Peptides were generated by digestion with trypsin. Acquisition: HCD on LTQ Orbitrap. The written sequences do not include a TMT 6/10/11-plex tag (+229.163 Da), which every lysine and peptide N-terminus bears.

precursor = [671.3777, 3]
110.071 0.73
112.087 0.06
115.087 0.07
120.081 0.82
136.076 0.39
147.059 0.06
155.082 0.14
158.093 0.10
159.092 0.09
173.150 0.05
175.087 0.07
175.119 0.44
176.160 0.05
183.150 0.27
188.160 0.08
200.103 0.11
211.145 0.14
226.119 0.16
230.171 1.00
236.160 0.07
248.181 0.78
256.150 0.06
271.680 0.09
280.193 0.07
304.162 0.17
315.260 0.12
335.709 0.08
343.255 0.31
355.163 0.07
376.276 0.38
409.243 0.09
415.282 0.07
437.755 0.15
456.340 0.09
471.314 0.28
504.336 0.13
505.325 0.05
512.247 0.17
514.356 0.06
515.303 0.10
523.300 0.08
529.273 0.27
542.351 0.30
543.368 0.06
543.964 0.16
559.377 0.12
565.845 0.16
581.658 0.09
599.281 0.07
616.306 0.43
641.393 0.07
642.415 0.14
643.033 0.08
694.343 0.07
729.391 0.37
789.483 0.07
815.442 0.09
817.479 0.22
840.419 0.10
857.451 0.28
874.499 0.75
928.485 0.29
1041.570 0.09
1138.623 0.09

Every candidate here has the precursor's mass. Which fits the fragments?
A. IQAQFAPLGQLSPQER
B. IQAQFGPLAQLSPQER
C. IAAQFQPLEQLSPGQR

Answer: B
The matched b and y ions number 10 for A, 14 for B and 2 for C.

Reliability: 99%
Peak identities: 112.087 is imm(R-NH3), 120.081 is imm(F), 155.082 is int GP, 158.093 is y1-NH3+, 175.119 is y1+, 183.150 is int PL-CO, 200.103 is int QA, 211.145 is int PL, 226.119 is int PQ, 230.171 is cleaved tag, 304.162 is y2+, 315.260 is a1+, 343.255 is b1+, 355.163 is int PQE, 471.314 is b2+, 512.247 is y4-NH3+, 514.356 is a3+, 529.273 is y4+, 542.351 is b3+, 599.281 is y5-NH3+, 616.306 is y5+, 729.391 is y6+, 789.483 is a5+, 817.479 is b5+, 840.419 is y7-NH3+, 857.451 is y7+, 874.499 is b6+, 928.485 is y8+, 1041.570 is y9+, 1138.623 is y10+